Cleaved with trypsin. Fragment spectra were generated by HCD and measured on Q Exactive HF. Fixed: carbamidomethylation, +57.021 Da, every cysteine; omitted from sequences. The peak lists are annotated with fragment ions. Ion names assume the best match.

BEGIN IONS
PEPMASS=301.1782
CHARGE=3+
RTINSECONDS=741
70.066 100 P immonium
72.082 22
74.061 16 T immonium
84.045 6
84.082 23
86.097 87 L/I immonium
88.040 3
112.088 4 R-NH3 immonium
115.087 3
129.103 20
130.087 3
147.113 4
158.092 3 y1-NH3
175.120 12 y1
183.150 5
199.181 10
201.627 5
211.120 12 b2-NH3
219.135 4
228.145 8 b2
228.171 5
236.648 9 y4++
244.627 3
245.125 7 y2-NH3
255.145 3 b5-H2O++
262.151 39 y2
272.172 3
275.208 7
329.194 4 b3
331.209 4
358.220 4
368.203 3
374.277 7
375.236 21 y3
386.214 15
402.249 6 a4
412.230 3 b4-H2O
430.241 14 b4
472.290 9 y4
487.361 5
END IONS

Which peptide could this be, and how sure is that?
ARTTPISR
Probability correct: 99%

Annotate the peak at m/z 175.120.
The identity of the m/z 175.120 peak is y1: the last residue (R), charge 1+.

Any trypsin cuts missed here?
1 missed: after R2.